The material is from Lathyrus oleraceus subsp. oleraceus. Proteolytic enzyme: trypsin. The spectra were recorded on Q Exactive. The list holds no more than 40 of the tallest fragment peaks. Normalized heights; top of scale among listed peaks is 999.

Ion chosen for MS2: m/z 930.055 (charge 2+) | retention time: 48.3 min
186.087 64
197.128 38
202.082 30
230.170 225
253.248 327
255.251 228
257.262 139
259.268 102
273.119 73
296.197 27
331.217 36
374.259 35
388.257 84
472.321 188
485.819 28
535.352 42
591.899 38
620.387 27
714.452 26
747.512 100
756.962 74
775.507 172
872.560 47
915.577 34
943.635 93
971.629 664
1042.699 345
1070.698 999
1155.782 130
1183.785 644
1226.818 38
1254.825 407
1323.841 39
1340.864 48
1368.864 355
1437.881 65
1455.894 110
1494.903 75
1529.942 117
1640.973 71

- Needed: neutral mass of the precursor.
  1858.095 Da, calculated as (m/z − 1.00728) × 2.

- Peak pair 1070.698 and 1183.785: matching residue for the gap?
  The interval measures 113.087 and matches leucine or isoleucine (L/I), residue mass 113.084.

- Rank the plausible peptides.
  [TMT6plex]-TSK[TMT6plex]PVVIANSGQLS (confident)

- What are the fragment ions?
  331.22 b1; 775.51 b3; 872.56 b4; 971.63 b5; 1070.70 b6; 1183.79 b7; 1254.83 b8; 1368.86 b9; 1455.89 b10; 756.96 b11^2+; 1640.97 b12; 1437.88 b10-18; 1494.90 b11-18; 747.51 a3; 943.64 a5; 1042.70 a6; 1155.78 a7; 1226.82 a8; 1340.86 a9; 186.09 internal AN; 197.13 internal PV; 202.08 internal NS; 273.12 internal ANS; 296.20 internal PVV; 230.17 tag ion

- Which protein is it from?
  Peptidyl-prolyl cis-trans isomerase (KIW84_074055, A0A9D4VQB0, Pisum sativum), residues 159 to 172.

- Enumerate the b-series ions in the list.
  b1, b3, b4, b5, b6, b7, b8, b9, b10, b11 and b12.

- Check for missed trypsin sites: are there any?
  No missed cleavages.

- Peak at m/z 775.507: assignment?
  For m/z 775.507, the assignment is b3: the first 3 residues (TSK), charge 1+.